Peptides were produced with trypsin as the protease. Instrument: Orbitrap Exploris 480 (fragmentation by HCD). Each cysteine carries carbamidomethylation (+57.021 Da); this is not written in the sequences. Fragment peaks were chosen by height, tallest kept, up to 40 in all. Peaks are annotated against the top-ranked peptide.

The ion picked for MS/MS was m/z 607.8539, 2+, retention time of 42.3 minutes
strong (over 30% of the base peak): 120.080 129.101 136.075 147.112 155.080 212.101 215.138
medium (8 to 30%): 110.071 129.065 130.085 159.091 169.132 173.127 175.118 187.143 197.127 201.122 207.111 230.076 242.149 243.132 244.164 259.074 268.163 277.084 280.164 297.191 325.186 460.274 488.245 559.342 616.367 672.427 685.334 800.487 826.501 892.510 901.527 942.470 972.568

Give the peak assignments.
- y1 +K, 147.112
- y4 +EAL, 460.274
- y5 +V, 559.342
- y6 +I, 672.427
- y7 +Q, 800.487
- y8 +T, 901.527
- y9 +A, 972.568
- b2 +EI, 243.132
- y1-18, 129.101
- y1-17, 130.085
- a2, 215.138

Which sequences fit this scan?
EIATQIVEALK
Posterior probability: 0.99
Probably co-isolated: PLNYLIDQLK (2+, m/z 608.85): b3 325.186, b4 488.245, y5 616.367, y7 892.510